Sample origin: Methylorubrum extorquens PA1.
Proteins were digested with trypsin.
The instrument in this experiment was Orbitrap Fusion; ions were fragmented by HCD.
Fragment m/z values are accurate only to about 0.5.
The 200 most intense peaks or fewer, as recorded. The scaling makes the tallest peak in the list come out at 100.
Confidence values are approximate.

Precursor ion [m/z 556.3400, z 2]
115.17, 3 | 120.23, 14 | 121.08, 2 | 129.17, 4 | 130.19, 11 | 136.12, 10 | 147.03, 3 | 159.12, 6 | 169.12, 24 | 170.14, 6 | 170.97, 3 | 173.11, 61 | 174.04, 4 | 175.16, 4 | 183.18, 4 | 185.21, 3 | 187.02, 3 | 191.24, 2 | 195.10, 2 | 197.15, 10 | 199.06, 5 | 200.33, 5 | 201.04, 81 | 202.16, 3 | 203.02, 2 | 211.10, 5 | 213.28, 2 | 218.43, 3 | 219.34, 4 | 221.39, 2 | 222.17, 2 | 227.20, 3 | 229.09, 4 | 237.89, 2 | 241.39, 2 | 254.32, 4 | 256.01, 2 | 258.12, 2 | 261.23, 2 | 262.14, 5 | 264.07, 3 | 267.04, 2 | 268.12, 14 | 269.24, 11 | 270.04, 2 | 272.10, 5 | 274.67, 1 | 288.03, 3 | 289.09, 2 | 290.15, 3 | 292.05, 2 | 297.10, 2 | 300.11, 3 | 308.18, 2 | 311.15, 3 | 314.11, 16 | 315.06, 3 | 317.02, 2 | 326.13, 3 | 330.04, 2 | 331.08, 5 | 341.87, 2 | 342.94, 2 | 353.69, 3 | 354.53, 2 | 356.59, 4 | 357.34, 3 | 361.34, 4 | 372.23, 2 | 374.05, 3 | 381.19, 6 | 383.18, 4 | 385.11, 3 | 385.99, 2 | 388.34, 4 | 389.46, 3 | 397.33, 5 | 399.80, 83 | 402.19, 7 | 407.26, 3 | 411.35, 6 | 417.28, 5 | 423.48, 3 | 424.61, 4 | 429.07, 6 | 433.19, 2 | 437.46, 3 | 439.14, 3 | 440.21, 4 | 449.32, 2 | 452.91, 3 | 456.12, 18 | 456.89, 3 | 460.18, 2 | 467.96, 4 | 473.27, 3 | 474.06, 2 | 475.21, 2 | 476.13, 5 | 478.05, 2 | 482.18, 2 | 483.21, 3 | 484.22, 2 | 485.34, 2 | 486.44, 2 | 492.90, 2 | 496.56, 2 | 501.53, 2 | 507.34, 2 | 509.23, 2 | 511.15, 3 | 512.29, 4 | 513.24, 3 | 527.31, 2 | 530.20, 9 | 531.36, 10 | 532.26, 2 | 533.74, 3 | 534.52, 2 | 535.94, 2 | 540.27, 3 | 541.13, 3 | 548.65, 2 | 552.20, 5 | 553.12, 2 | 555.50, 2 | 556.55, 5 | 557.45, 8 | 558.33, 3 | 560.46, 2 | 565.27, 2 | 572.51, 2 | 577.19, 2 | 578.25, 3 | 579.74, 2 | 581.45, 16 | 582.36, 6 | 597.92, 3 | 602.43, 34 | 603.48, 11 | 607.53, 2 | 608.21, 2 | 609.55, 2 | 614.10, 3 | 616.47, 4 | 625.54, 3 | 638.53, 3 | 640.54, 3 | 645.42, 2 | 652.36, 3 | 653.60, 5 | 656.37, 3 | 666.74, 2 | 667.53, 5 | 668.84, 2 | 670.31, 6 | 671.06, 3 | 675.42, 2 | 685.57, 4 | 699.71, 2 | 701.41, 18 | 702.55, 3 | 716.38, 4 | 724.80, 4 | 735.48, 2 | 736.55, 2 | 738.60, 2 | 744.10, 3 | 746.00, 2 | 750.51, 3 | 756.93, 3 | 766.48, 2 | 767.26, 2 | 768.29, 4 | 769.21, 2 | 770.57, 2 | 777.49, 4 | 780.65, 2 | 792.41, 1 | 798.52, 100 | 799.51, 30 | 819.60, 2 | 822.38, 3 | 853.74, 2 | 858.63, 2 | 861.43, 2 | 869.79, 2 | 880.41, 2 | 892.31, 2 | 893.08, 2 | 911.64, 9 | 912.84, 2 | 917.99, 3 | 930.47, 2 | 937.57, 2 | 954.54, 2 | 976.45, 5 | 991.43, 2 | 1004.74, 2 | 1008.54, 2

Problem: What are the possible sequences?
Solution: SLLPVAEALAK (99%)

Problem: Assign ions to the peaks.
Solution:
- 129.17: y1-H2O
- 130.19: y1-NH3
- 173.11: a2
- 183.18: b2-H2O
- 201.04: b2
- 314.11: b3
- 399.80: y8++
- 411.35: b4
- 531.36: y5
- 532.26: y5 isotope
- 581.45: b6
- 582.36: b6 isotope
- 602.43: y6
- 603.48: y6 isotope
- 701.41: y7
- 702.55: y7 isotope
- 798.52: y8
- 799.51: y8 isotope
- 911.64: y9
- 912.84: y9 isotope